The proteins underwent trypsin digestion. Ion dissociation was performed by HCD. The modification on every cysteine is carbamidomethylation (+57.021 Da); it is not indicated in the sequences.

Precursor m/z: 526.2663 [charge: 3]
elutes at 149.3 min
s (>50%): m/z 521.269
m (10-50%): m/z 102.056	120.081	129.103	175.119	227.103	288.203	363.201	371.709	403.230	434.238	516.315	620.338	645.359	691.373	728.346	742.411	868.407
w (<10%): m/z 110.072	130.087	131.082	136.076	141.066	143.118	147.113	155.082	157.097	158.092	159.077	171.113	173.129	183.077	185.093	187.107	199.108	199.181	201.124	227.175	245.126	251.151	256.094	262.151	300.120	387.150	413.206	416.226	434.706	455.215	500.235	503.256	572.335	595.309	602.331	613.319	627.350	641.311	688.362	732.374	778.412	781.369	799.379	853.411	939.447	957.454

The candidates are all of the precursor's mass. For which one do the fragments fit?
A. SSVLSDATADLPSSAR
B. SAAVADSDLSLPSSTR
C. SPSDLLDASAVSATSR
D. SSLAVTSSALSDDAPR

Candidate C. The matched b and y ions number 1 for A, 3 for B, 15 for C and 1 for D.

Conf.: 0.99
Fragment ions:
131.082,AS-CO internal
141.066,AS-H2O internal
143.118,AV-CO internal
157.097,a2
158.092,y1-NH3
159.077,AS internal
171.113,AV internal
175.119,y1
185.093,b2
187.107,VS internal
199.181,LL-CO internal
227.175,LL internal
245.126,y2-NH3
262.151,y2
300.120,PSD internal
363.201,y3
387.150,b4
413.206,PSDL internal
416.226,y4-H2O
434.238,y4
500.235,b5
503.256,y5-H2O
521.269,y5
595.309,b6-H2O
602.331,y6-H2O
613.319,b6
620.338,y6
641.311,PSDLLD internal
691.373,y7
728.346,b7
778.412,y8
781.369,b8-H2O
799.379,b8
868.407,b9-H2O
939.447,b10-H2O
957.454,b10